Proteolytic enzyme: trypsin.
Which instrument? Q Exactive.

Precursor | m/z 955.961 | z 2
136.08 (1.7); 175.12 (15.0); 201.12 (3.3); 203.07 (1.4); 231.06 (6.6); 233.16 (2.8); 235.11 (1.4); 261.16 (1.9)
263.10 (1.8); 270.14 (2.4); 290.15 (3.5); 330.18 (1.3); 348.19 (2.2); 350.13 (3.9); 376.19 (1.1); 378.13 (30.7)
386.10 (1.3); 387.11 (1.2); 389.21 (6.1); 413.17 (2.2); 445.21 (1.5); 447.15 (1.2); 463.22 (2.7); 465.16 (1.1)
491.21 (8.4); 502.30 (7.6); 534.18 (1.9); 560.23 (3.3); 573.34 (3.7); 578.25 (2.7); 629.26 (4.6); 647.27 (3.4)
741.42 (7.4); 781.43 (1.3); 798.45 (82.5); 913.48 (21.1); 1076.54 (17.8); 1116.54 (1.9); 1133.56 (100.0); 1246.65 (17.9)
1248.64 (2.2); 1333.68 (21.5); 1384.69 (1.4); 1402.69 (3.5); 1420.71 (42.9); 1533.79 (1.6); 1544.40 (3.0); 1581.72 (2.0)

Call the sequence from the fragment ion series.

Converting the precursor at m/z 955.961 (2+) to neutral mass gives 1909.907 Da.

Take water plus a proton (19.018) as the start and read the y series from the C-terminus:
y1 175.12: +156.10 = R
y2 290.15: +115.03 = D
y3 389.21: +99.06 = V
y4 502.30: +113.09 = L/I
y5 573.34: +71.04 = A
y7 741.42: +168.08 = a gap that may be A + P (this step gives no order)
y8 798.45: +57.03 = G
y9 913.48: +115.03 = D
y10 1076.54: +163.06 = Y
y11 1133.56: +57.02 = G
y12 1246.65: +113.09 = L/I
y13 1333.68: +87.03 = S
y14 1420.71: +87.03 = S
y15 1533.79: +113.08 = L/I
Between the last y ion and the whole peptide (MH+): 377.12 = a gap, not read here

b ladder (N-terminus first), start = proton (1.007):
b2 231.06: +230.05 = tentatively D + D
b3 378.13: +147.07 = F
b4 491.21: +113.08 = L/I
b5 578.25: +87.04 = S

Together the steps give [gap 230.05]FLSSLGYDG[gap 168.08]ALVDR, with each open stretch written as its mass. L = Leu or Ile.

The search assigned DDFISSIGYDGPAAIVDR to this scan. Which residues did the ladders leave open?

DD accounts for the 230.05 gap (calc. 230.054).
PA accounts for the 168.08 gap (calc. 168.090).
The peptide's calculated mass is 1909.906 Da.

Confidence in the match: 99%
Assigned peaks: [(1133.56, "y11"), (798.45, "y8"), (1420.71, "y14"), (378.13, "b3"), (1333.68, "y13"), (913.48, "y9"), (1246.65, "y12"), (1076.54, "y10"), (175.12, "y1"), (491.21, "b4"), (502.30, "y4"), (741.42, "y7"), (231.06, "b2"), (389.21, "y3"), (350.13, "a3"), (573.34, "y5"), (1402.69, "y14-H2O"), (290.15, "y2"), (647.27, "b6-H2O"), (560.23, "b5-H2O"), (201.12, "internal IS"), (233.16, "internal FI-CO"), (578.25, "b5"), (463.22, "a4"), (348.19, "internal FIS"), (261.16, "internal FI"), (1116.54, "y11-NH3"), (263.10, "internal DF"), (136.08, "immonium Y"), (1533.79, "y15"), (203.07, "a2"), (235.11, "internal DF-CO"), (330.18, "internal FIS-H2O"), (781.43, "y8-NH3"), (376.19, "internal DFI")]